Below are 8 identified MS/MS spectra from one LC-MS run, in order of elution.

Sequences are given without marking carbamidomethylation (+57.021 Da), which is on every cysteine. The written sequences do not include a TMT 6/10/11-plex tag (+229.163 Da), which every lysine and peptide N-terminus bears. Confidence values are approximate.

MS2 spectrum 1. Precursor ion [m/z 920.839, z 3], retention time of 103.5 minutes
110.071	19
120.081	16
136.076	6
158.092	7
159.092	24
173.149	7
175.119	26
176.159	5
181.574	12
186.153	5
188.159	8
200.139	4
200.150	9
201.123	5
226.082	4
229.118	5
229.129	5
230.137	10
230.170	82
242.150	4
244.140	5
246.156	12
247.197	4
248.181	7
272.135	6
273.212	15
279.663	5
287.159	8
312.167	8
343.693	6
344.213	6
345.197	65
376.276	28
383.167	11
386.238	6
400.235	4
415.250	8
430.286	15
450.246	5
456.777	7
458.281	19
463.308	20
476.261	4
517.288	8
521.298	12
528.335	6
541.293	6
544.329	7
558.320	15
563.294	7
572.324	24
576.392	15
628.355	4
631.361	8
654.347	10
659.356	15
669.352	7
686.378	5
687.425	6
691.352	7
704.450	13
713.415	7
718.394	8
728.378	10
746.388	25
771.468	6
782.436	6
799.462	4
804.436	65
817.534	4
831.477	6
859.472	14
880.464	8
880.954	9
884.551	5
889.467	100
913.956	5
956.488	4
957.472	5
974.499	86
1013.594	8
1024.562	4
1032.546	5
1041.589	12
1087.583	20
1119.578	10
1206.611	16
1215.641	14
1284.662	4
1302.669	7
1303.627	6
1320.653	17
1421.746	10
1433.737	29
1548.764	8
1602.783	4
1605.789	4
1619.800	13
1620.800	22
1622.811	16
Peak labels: 376.276 y1 +K, 463.308 y2 +S, 576.392 y3 +L, 704.450 y4 +Q, 817.534 y5 +I, 558.320 b3 +RGD, 279.663 b3^2, 686.378 b4 +Q, 343.693 b4^2, 799.462 b5 +I, 400.235 b5^2, 456.777 b6^2 +L, 1041.589 b7 +E, 521.298 b7^2, 687.425 y4-NH3, 344.213 y4-NH3^2, 541.293 b3-NH3, 669.352 b4-NH3, 782.436 b5-NH3, 1024.562 b7-NH3, 771.468 a5, 1013.594 a7, 120.081 F immonium, 230.170 tag ion
First choice: RGDQILEVNGQNFENIQLSK
Chance of being right: 99%
Elemental formula: C114[13C]8H200N32[15N]2O38; Monoisotopic mass: 2759.4972 Da; Explained intensity: 22%; Bonds covered: 10 of 19; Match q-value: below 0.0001; Protein: Rap guanine nucleotide exchange factor 2 (Rapgef2, Q8CHG7); Residues: 429-448
Probable second peptide in the scan: DLNSSIDLQSFM[+15.9949]AR (2+, m/z 921.47): 175.119 y1, 246.156 y2, 458.281 b2, 572.324 b3, 659.356 b4, 746.388 b5, 859.472 b6, 974.499 b7, 1087.583 b8, 1215.641 b9, 1302.669 b10

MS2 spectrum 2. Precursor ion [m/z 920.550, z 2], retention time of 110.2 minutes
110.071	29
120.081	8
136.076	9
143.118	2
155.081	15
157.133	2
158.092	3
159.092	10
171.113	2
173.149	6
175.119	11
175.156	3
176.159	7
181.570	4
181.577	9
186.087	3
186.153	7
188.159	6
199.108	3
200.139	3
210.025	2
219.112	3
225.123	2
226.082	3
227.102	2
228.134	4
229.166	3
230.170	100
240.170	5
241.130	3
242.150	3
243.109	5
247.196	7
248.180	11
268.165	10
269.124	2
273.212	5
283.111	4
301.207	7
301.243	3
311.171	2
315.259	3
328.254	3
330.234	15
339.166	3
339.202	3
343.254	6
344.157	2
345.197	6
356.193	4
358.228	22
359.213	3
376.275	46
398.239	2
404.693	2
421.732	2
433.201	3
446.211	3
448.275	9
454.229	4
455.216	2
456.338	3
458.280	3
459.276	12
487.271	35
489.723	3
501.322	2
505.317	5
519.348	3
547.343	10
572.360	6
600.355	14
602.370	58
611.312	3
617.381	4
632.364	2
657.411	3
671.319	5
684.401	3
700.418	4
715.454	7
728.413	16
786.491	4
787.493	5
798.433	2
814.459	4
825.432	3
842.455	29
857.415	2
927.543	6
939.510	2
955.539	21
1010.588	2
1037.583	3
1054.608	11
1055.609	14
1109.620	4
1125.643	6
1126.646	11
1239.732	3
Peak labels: 376.275 y1 +K, 505.317 y2 +E, 602.370 y3 +P, 715.454 y4 +I, 786.491 y5 +A, 358.228 b1 +Q, 487.271 b2 +E, 600.355 b3 +L, 728.413 b4 +Q, 842.455 b5 +N, 955.539 b6 +L, 1054.608 b7 +V, 1125.643 b8 +A, 825.432 b5-NH3, 1037.583 b7-NH3, 330.234 a1, 459.276 a2, 572.360 a3, 700.418 a4, 814.459 a5, 927.543 a6, 356.193 int(LQN), 398.239 int(NLVA), 230.170 tag ion, 1055.609 b7+i
First choice: QELQNLVAIPEK
Chance of being right: 99%
Elemental formula: C77[13C]8H144N18[15N]2O24; Monoisotopic mass: 1839.0871 Da; Explained intensity: 55%; Bonds covered: 11 of 11; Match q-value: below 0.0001; Protein: bMERB domain-containing protein 1 (Bmerb1, Q8R1Y2); Residues: 91-102

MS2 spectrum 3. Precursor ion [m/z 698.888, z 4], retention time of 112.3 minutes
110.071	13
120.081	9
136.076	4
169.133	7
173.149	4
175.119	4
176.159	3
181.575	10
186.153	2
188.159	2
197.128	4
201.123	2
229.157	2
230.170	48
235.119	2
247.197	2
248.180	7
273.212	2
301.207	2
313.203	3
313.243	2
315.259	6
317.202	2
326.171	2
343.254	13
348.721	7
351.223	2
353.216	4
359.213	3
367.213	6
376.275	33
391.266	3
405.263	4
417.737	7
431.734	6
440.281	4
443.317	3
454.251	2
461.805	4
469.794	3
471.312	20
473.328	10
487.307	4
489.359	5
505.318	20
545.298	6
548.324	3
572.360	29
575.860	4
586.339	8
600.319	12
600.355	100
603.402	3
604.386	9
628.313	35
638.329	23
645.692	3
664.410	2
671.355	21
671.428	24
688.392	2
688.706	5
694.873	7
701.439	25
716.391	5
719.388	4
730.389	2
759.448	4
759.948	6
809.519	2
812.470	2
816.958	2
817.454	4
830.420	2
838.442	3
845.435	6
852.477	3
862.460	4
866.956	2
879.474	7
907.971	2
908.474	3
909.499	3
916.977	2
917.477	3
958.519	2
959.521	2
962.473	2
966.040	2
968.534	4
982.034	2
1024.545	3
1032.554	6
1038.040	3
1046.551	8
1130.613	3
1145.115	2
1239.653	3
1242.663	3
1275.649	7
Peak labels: 376.275 y1 +K, 505.318 y2 +E, 701.439 y4 +PV, 351.223 y4^2, 759.448 y11^2, 816.958 y12^2 +D, 852.477 y13^2 +A, 909.499 y14^2 +N, 966.040 y15^2 +L, 301.207 b1 +A, 229.157 b2^2 +R, 367.213 b4^2 +FE, 862.460 b5 +E, 431.734 b5^2, 545.298 b7^2 +LN, 1275.649 b9 +AD, 638.329 b9^2, 694.873 b10^2 +L, 982.034 b15^2, 1046.551 b16^2 +E, 730.389 b17^3 +P, 487.307 y2-H2O, 812.470 y5-H2O, 440.281 b2-NH3, 716.391 b4-NH3, 845.435 b5-NH3, 958.519 b6-NH3, 916.977 b14-NH3^2, 1038.040 b16-NH3^2, 273.212 a1, 326.171 int(EPV), 120.081 F immonium, 230.170 tag ion, 759.948 y11^2+i, 817.454 y12^2+i, 917.477 b14-NH3^2+i, 959.521 b6-NH3+i
First choice: ARFEELNADLFRGTLEPVEK
Chance of being right: 99%
Elemental formula: C120[13C]8H204N30[15N]2O37; Monoisotopic mass: 2791.5274 Da; Explained intensity: 36%; Bonds covered: 14 of 19; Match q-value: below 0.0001

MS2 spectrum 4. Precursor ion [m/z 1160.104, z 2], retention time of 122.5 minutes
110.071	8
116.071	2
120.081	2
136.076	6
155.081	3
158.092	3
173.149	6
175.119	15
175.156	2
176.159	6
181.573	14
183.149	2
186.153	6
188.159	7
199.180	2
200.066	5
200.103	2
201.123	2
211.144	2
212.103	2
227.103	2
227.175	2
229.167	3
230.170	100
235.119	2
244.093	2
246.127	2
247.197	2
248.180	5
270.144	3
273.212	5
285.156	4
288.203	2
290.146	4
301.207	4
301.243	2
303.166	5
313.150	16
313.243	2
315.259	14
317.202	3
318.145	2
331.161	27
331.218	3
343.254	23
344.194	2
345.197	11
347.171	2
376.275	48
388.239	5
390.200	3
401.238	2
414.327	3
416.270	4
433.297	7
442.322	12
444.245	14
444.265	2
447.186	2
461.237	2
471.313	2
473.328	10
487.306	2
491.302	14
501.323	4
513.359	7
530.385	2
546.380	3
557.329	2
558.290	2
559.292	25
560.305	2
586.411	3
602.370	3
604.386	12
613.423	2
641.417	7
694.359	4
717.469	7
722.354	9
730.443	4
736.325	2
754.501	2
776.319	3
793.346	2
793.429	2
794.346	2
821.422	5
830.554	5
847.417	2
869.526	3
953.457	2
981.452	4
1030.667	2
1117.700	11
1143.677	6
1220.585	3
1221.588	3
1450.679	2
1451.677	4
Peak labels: 175.119 y1 +R, 290.146 y2 +D, 736.325 y6, 793.346 y7 +G, 1220.585 y12, 1450.679 y14 +TE, 343.254 b1 +L, 442.322 b2 +V, 513.359 b3 +A, 641.417 b4 +Q, 754.501 b5 +L, 869.526 b6 +D, 158.092 y1-NH3, 776.319 y7-NH3, 315.259 a1, 414.327 a2, 613.423 a4, 136.076 Y immonium, 230.170 tag ion, 1221.588 y12+i
First choice: LVAQLDTEGIGSLGPGYEDR
Chance of being right: 99%
Elemental formula: C98[13C]4H164N25[15N]O35; Monoisotopic mass: 2318.1957 Da; Explained intensity: 34%; Bonds covered: 11 of 19; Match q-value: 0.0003; Protein: Immunoglobulin superfamily member 8 (Igsf8, Q8R366); Residues: 356-375

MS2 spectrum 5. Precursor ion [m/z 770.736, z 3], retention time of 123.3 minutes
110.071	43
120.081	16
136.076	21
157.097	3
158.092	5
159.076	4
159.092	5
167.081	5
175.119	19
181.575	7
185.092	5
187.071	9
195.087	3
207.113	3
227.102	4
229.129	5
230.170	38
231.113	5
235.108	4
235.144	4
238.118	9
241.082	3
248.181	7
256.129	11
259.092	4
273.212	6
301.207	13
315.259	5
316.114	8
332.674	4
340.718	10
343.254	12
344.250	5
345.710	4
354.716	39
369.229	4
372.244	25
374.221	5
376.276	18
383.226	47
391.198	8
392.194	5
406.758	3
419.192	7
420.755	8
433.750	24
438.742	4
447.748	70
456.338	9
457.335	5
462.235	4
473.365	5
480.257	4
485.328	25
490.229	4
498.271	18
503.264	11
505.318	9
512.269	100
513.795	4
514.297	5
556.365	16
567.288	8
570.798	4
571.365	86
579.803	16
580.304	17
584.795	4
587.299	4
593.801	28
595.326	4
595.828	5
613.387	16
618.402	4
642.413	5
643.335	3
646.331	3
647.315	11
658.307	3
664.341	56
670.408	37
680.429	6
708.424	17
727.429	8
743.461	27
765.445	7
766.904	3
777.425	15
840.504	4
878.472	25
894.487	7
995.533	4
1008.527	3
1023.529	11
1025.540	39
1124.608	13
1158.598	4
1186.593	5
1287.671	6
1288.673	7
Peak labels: 175.119 y1 +R, 480.257 y4 +AYA, 567.288 y5 +S, 664.341 y6 +P, 332.674 y6^2, 777.425 y7 +L, 878.472 y8 +T, 1025.540 y9 +F, 1124.608 y10 +V, 1287.671 y11 +Y, 343.254 b1 +L, 456.338 b2 +L, 571.365 b3 +D, 708.424 b4 +H, 354.716 b4^2, 765.445 b5 +G, 383.226 b5^2, 894.487 b6 +E, 447.748 b6^2, 1023.529 b7 +E, 512.269 b7^2, 1186.593 b8 +Y, 593.801 b8^2, 643.335 b9^2 +V, 158.092 y1-NH3, 229.129 y2-NH3, 392.194 y3-NH3, 646.331 y6-H2O, 647.315 y6-NH3, 345.710 b4-H2O^2, 374.221 b5-H2O^2, 438.742 b6-H2O^2, 503.264 b7-H2O^2, 584.795 b8-H2O^2, 315.259 a1, 680.429 a4, 995.533 a7, 1158.598 a8, 157.097 int(PS-CO), 159.076 int(SA), 167.081 int(PS-H2O), 185.092 int(PS), 187.071 int(GE), 195.087 int(HG), 207.113 int(AY-CO), 235.108 int(AY), 238.118 int(PSA-H2O), 241.082 int(EE-H2O), 256.129 int(PSA), 259.092 int(EE), 316.114 int(GEE), 419.192 int(PSAY), 490.229 int(PSAYA), 110.071 H immonium, 120.081 F immonium, 136.076 Y immonium, 230.170 tag ion, 1288.673 y11+i
First choice: LLDHGEEYVFTLPSAYAR
Chance of being right: 99%
Elemental formula: C104[13C]4H161N24[15N]O31; Monoisotopic mass: 2309.1895 Da; Explained intensity: 69%; Bonds covered: 15 of 17; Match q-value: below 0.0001; Protein: Oxysterol-binding protein-related protein 10 (Osbpl10, S4R1M9); Residues: 582-599

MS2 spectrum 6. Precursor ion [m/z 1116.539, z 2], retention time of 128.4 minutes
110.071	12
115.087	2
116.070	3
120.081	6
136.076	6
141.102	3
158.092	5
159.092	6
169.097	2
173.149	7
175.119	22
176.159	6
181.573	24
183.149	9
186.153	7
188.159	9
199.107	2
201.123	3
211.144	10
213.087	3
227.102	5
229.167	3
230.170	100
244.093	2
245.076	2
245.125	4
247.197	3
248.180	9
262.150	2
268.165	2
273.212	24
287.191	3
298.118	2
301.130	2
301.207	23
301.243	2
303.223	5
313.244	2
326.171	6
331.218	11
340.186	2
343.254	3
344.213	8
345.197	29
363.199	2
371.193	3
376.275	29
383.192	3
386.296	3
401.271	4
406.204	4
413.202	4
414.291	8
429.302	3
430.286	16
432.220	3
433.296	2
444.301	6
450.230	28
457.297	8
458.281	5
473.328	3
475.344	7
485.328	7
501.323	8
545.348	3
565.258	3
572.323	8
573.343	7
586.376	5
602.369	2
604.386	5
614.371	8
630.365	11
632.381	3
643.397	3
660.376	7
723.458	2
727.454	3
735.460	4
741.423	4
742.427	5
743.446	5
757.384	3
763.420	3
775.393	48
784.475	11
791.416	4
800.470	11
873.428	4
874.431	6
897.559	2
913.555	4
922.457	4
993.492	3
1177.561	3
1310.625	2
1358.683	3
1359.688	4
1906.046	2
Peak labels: 376.275 y1 +K, 475.344 y2 +V, 604.386 y3 +E, 1310.625 y9, 331.218 b1 +T, 444.301 b2 +L, 573.343 b3 +E, 660.376 b4 +S, 791.416 b5 +M, 922.457 b6 +M, 993.492 b7 +A, 586.376 y3-H2O, 303.223 a1, 545.348 a3, 632.381 a4, 763.420 a5, 230.170 tag ion
First choice: TLESMMACCLSDEVK
Chance of being right: 90%
Elemental formula: C86[13C]8H160N20[15N]2O31S4; Monoisotopic mass: 2231.0712 Da; Explained intensity: 27%; Bonds covered: 10 of 14; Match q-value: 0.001; Protein: Guanine nucleotide-binding protein subunit alpha-11 (Gna11, P21278); Residues: 2-16

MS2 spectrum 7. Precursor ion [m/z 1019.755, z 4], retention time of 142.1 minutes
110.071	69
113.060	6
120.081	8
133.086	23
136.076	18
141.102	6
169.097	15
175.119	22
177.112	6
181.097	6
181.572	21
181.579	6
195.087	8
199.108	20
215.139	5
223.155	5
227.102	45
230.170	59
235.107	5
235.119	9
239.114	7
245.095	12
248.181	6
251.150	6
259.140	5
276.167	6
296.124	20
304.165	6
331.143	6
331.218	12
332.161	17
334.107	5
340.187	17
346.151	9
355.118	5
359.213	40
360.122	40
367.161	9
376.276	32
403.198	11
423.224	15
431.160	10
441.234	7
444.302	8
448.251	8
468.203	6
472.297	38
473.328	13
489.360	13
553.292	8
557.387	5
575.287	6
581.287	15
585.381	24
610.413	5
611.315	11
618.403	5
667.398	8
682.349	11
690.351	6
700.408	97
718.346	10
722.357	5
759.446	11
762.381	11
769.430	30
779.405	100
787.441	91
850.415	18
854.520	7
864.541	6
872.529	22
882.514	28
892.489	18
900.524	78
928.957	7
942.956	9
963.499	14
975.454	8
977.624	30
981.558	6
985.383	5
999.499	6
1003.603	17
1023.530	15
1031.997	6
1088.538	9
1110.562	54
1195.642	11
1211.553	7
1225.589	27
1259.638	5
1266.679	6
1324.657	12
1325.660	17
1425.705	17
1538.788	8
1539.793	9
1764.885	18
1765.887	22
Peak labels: 175.119 y1 +R, 276.167 y2 +T, 448.251 y4 +AT, 611.315 y5 +Y, 682.349 y6 +A, 779.405 y7 +P, 892.489 y8 +I, 1023.530 y9 +M, 1110.562 y10 +S, 1225.589 y11 +D, 1324.657 y12 +V, 1425.705 y13 +T, 1538.788 y14 +L, 1764.885 y16 +PE, 359.213 b1 +E, 472.297 b2 +L, 585.381 b3 +L, 700.408 b4 +D, 787.441 b5 +S, 900.524 b6 +L, 1259.638 b9 +PM[+15.9949]D, 259.140 y2-NH3, 762.381 y7-NH3, 942.956 y17-NH3^2, 999.499 y18-NH3^2, 769.430 b5-H2O, 882.514 b6-H2O, 1195.642 b9-CH4SO, 1266.679 b10-CH4SO, 331.218 a1, 444.302 a2, 557.387 a3, 759.446 a5, 872.529 a6, 141.102 int(PA-CO), 169.097 int(PA), 195.087 int(HG), 199.108 int(PE-CO), 215.139 int(LT), 223.155 int(LH-CO), 227.102 int(PE), 235.107 int(AY), 235.119 int(HP), 239.114 int(TH), 245.095 int(PM[+15.9949]), 251.150 int(LH), 331.143 int(GCI), 332.161 int(PAY), 334.107 int(M[+15.9949]DA), 340.187 int(PEL), 355.118 int(HGC), 360.122 int(PM[+15.9949]D), 403.198 int(PAYA), 431.160 int(PM[+15.9949]DA), 441.234 int(PELT), 468.203 int(HGCI), 110.071 H immonium, 136.076 Y immonium, 230.170 tag ion, 1325.660 y12+i, 1539.793 y14+i, 1765.887 y16+i
First choice: ELLDSLPM[+15.9949]DAYTHGCILHPELTVDSMIPAYATTR
Chance of being right: 99%
Elemental formula: C176[13C]4H284N43[15N]O57S3; Monoisotopic mass: 4074.9944 Da; Explained intensity: 77%; Bonds covered: 21 of 33; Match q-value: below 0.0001; Protein: Ganglioside-induced differentiation-associated protein 1 (Gdap1, O88741); Residues: 126-159

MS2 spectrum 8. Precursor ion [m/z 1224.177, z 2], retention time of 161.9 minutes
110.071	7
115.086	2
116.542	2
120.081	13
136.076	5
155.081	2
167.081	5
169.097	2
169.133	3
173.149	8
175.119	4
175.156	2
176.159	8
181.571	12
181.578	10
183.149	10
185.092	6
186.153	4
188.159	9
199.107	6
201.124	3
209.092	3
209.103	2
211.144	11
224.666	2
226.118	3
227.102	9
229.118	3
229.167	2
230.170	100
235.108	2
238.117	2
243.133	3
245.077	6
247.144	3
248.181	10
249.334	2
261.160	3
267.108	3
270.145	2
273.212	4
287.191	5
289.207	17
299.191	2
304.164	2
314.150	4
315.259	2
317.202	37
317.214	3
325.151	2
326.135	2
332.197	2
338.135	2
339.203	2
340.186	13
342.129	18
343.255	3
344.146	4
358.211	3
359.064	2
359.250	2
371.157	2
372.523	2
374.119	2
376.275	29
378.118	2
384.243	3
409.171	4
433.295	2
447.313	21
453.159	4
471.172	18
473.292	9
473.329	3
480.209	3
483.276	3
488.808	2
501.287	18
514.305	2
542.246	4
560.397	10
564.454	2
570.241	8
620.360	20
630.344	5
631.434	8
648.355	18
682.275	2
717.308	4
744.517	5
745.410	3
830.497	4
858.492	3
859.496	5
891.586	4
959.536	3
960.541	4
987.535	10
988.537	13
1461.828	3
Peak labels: 376.275 y1 +K, 447.313 y2 +A, 560.397 y3 +I, 631.434 y4 +A, 744.517 y5 +L, 891.586 y6 +F, 317.202 b1 +S, 501.287 b3 +PS, 648.355 b4 +F, 745.410 b5 +P, 858.492 b6 +L, 987.535 b7 +E, 359.250 y1-NH3, 483.276 b3-H2O, 630.344 b4-H2O, 289.207 a1, 473.292 a3, 620.360 a4, 830.497 a6, 959.536 a7, 326.135 int(DEV-H2O), 332.197 int(FLA), 340.186 int(PLE), 342.129 int(PED), 344.146 int(DEV), 358.211 int(FPL), 374.119 int(EDE), 471.172 int(EPED), 570.241 int(PEDEV), 717.308 int(PEDEVF), 120.081 F immonium, 230.170 tag ion
First choice: SPSFPLEPEDEVFLAIAK
Chance of being right: 99%
Elemental formula: C109[13C]8H181N21[15N]2O33; Monoisotopic mass: 2446.3401 Da; Explained intensity: 61%; Bonds covered: 12 of 17; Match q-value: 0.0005; Protein: TBC1 domain family member 7 (Tbc1d7, Q9D0K0); Residues: 122-139

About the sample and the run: Sample organism: Mus musculus. The peptides come from proteins digested with trypsin. Instrument = Orbitrap Eclipse; fragmentation = HCD.